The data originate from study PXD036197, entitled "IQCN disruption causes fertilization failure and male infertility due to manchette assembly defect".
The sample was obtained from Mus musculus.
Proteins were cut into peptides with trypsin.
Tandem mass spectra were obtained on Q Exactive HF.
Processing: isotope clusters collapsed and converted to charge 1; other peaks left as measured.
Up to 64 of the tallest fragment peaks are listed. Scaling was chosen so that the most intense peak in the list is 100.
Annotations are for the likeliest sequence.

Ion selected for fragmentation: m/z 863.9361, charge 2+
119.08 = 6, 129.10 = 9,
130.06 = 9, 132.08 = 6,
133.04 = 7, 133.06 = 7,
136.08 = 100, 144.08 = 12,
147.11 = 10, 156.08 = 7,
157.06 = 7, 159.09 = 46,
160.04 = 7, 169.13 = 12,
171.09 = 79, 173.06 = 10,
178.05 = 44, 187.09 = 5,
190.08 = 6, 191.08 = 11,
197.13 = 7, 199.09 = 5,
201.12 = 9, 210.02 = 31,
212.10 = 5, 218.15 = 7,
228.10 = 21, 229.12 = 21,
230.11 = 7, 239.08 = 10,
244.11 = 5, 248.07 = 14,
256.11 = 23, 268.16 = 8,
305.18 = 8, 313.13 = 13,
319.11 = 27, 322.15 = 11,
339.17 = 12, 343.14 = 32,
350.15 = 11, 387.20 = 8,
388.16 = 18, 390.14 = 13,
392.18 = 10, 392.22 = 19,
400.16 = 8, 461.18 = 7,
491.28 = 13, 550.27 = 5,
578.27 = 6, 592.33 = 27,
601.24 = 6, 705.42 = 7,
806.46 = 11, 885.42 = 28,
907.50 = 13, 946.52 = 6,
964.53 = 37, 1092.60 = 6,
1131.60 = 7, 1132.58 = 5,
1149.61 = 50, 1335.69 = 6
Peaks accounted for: 129.10 -> y1-H2O | 136.08 -> imm Y | 147.11 -> y1 | 159.09 -> imm W | 201.12 -> a2 | 218.15 -> y2 | 229.12 -> b2 | 244.11 -> internal-WG | 305.18 -> y3 | 322.15 -> internal-YW-CO | 350.15 -> internal-YW | 392.18 -> b3 | 491.28 -> y5 | 550.27 -> a4 | 578.27 -> b4 | 592.33 -> y6 | 705.42 -> y7 | 806.46 -> y8 | 907.50 -> y9 | 946.52 -> y10-H2O | 964.53 -> y10 | 1092.60 -> y11 | 1131.60 -> y12-H2O | 1132.58 -> y12-NH3 | 1149.61 -> y12 | 1335.69 -> y13
Proposed peptide: IDYWGQGTTITVSSAK
Estimated confidence: very high
Other candidates: none
Modifications: none | Molecular formula: C77H119N19O26 | Mass error: +0.2 ppm | Matched intensity: 45% | Bonds covered: 13 of 15 | Protein: Ighg protein (Ighg, Q91Z05) | Position in protein: 124-139 | Species: Mus musculus